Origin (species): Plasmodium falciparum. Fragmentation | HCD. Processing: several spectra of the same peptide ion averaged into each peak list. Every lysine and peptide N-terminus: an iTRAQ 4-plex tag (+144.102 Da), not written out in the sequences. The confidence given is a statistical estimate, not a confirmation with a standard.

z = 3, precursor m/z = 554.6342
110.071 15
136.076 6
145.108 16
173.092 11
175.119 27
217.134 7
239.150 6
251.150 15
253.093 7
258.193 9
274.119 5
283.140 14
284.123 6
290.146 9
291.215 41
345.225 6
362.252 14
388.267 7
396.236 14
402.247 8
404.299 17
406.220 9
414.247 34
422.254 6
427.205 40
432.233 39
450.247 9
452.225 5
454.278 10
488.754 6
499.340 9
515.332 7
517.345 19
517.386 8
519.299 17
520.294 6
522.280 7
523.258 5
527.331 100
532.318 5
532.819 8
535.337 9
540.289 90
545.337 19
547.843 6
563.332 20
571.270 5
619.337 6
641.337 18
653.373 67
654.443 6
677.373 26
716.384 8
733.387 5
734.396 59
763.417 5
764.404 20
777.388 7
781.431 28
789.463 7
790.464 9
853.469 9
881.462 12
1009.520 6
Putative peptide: FGTLNGFQILHDR
Confidence in the match: 99%
Other contenders: none
Formula: C73[13C]3H116N21[15N]O20
Theoretical neutral mass: 1660.8807 Da
Intensity explained: 53%
Bonds covered: 10 of 12
Order taken from the database: F1-T3
Fragment annotation: y1 at 175.119, y2 at 290.146, y3 at 427.205, y4 at 540.289, y5 at 653.373, y6 at 781.431, b3 at 450.247, b4 at 563.332, b5 at 677.373, b6 at 734.396, b7 at 881.462, b8 at 1009.520, y4-H2O at 522.280, y4-NH3 at 523.258, y6-H2O at 763.417, y6-NH3 at 764.404, b3-H2O at 432.233, b6-H2O at 716.384, a3 at 422.254, a4 at 535.337, a7 at 853.469, internal-LH at 251.150, internal-HD at 253.093, immonium H at 110.071, intact tag at 145.108